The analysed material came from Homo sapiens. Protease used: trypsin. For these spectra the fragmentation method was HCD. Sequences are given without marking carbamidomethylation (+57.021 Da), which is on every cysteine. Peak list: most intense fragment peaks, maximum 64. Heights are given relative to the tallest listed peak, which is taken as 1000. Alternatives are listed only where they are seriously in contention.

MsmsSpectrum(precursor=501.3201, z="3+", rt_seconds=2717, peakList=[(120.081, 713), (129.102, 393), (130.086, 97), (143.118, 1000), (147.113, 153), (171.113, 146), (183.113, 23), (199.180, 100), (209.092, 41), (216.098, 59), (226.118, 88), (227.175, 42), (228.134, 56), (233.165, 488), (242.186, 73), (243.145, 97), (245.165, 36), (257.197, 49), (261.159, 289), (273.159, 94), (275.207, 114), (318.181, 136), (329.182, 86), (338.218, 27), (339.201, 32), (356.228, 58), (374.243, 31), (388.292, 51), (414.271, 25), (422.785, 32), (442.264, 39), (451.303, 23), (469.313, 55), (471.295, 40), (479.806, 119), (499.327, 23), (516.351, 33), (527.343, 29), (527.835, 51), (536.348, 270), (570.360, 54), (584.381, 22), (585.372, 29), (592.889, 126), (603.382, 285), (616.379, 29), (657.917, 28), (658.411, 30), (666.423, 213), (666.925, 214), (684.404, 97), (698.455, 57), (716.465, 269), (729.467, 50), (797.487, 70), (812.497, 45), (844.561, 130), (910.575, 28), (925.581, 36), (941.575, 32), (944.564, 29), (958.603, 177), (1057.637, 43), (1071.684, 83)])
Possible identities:
#1 GIFLINKLSQIKK - 99%
Modifications: none | Precursor mass error: -0.5 ppm | Explained intensity: 88% | Source protein: Polyglutamylase complex subunit TTLL1 (TTLL1, O95922) | Position in protein: 147-159 | Organism: Homo sapiens | Order not shown by the fragments: G1-I2
Explained peaks: 147.113: y1; 275.207: y2; 388.292: y3; 516.351: y4; 603.382: y5; 716.465: y6; 844.561: y7; 422.785: y7²⁺; 958.603: y8; 479.806: y8²⁺; 1071.684: y9; 536.348: y9²⁺; 592.889: y10²⁺; 666.423: y11²⁺; 171.113: b2; 318.181: b3; 129.102: y1-H2O; 130.086: y1-NH3; 257.197: y2-H2O; 499.327: y4-NH3; 585.372: y5-H2O; 698.455: y6-H2O; 414.271: y7-NH3²⁺; 941.575: y8-NH3; 471.295: y8-NH3²⁺; 527.343: y9-H2O²⁺; 527.835: y9-NH3²⁺; 584.381: y10-NH3²⁺; 657.917: y11-NH3²⁺; 143.118: a2; 199.180: internal LI-CO; 216.098: internal SQ; 227.175: internal LI; 228.134: internal IN; 233.165: internal IF-CO; 242.186: internal KL; 243.145: internal NK; 261.159: internal IF; 329.182: internal LSQ; 356.228: internal INK; 374.243: internal IFL; 442.264: internal LSQI; 469.313: internal LINK; 120.081: immonium F; 666.925: y11²⁺+i